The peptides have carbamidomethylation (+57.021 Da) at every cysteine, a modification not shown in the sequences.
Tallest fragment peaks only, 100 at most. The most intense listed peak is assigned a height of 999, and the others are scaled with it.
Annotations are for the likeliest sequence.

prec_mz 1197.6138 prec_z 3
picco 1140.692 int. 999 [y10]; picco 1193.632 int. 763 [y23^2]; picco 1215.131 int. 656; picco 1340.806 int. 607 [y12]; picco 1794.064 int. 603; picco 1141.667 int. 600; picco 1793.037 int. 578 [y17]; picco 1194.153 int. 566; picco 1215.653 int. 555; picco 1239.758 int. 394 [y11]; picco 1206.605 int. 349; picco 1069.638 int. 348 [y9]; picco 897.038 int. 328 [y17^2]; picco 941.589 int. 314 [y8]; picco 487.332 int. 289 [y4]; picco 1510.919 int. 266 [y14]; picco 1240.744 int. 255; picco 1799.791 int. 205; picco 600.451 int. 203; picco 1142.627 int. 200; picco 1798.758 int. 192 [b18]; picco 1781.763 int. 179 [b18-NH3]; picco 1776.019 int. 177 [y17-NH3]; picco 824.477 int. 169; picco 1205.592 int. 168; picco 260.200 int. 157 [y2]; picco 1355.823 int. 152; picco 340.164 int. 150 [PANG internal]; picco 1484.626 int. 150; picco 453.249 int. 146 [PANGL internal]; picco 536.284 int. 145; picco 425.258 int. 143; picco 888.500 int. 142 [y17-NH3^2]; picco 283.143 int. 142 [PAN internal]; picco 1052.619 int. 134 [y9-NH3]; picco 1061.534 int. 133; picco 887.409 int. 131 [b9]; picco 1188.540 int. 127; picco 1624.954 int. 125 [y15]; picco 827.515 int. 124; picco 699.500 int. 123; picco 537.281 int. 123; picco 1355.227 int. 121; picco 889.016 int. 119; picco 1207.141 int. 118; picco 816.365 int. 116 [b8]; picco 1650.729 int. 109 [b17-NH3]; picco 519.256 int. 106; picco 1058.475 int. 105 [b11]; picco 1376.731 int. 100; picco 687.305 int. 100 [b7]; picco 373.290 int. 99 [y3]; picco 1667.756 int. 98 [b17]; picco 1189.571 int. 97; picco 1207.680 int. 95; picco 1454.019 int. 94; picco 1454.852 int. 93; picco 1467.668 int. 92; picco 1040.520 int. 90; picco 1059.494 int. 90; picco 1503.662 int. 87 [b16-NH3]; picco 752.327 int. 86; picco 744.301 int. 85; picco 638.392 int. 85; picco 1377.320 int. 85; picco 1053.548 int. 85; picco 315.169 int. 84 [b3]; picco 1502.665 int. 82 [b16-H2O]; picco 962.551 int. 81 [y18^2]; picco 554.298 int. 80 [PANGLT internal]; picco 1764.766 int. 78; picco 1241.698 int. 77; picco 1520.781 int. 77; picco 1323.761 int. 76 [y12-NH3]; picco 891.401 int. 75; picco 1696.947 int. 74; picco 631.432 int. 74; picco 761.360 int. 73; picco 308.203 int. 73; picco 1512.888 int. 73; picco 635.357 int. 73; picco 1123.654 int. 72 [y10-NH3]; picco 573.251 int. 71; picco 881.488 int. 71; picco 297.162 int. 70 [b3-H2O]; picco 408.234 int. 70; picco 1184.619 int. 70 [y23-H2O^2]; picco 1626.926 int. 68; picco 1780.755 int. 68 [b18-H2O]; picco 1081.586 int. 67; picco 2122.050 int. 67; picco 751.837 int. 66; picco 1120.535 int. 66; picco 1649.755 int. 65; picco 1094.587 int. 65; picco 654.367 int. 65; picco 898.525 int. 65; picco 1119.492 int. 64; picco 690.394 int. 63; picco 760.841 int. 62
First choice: ISNPGMSEAGNFGGNSFMPANGLTVAQNQVLNLIK
Assignment confidence: secure, 99%
Other contenders: -
Calculated mass: 3589.7657 Da
Precursor mass error: +15.0 ppm
Matched intensity: 47%
Bonds covered: 18 of 34
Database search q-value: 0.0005
Protein: Replication protein A 32 kDa subunit (RPA2, P15927)
Position in protein: 183-217
Specificity: one end was not made by the enzyme
Order taken from the database: I1-N3, P4-S7, G10-N11, G13-F17, P19-A20, G22-L23, N28-L31, I34-K35

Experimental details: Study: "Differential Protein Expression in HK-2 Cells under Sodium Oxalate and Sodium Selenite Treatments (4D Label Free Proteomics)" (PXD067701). The sample under study is from Homo sapiens. Recorded for this sample: strain: HK-2; material: cells. The digesting enzyme was trypsin. The peptide ions were fragmented by HCD; the mass spectrometer was Q Exactive.